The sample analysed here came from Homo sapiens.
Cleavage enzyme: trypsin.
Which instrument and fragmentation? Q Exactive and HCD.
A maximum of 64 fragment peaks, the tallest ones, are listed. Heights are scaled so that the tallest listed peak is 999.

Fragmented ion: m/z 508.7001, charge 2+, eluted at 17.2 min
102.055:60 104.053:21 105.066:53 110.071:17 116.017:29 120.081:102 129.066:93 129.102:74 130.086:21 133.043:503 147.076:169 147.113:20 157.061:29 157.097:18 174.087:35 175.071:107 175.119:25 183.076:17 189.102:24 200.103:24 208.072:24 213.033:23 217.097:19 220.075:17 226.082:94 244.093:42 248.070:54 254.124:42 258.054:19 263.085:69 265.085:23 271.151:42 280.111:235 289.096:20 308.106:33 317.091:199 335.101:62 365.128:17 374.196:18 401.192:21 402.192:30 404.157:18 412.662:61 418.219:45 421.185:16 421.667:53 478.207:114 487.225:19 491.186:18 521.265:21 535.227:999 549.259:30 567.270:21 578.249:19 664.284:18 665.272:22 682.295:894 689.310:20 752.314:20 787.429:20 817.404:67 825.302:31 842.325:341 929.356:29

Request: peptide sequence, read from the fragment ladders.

Taking the precursor at m/z 508.7001 with its charge of 2+, we get a neutral mass of 1015.386 Da.

Reading the y ions from the C-terminus, with water plus a proton (19.018) as the start:
y2 265.085: +246.067 = a gap consistent with D + M
y3 421.185: +156.100 = R
y4 478.207: +57.022 = G
y5 535.227: +57.020 = G
y6 682.295: +147.068 = F
y7 842.325: +160.030 = C(+57.02)
y8 929.356: +87.031 = S
Between the last y ion and the whole peptide (MH+): 87.04 = S

From a start of one proton (1.007), the b ions read from the N-terminal end:
b2 175.071: +174.064 = a mass that would fit S + S
b3 335.101: +160.030 = C(+57.02)
b? 752.314: +417.213 = an unread stretch
Between the last b ion and the whole peptide (MH+ - H2O): 246.07 = a gap consistent with D + M

What the steps support is SSC(cam)FGGR{246.067}; they leave the rest open.

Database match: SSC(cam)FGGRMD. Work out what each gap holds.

The gap of 246.067 is MD, calculated 246.067.
Whole peptide: calculated 1015.385 Da, measured 1015.386.

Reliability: very strong
Matched peaks: 265.085 (y2+ +MD); 421.185 (y3+ +R); 478.207 (y4+ +G); 535.227 (y5+ +G); 682.295 (y6+ +F); 842.325 (y7+ +C(cam)); 421.667 (y7++); 929.356 (y8+ +S); 175.071 (b2+ +SS); 335.101 (b3+ +C(cam)); 752.314 (b7+); 404.157 (y3-NH3+); 664.284 (y6-H2O+); 665.272 (y6-NH3+); 825.302 (y7-NH3+); 412.662 (y7-H2O++); 157.061 (b2-H2O+); 317.091 (b3-H2O+); 147.076 (a2+); 220.075 (internal SC(cam)-CO); 248.070 (internal SC(cam)); 271.151 (internal GGR); 280.111 (internal C(cam)F-CO); 308.106 (internal C(cam)F); 365.128 (internal C(cam)FG); 402.192 (internal GGRM); 418.219 (internal FGGR); 104.053 (immonium M); 120.081 (immonium F); 133.043 (immonium C(cam))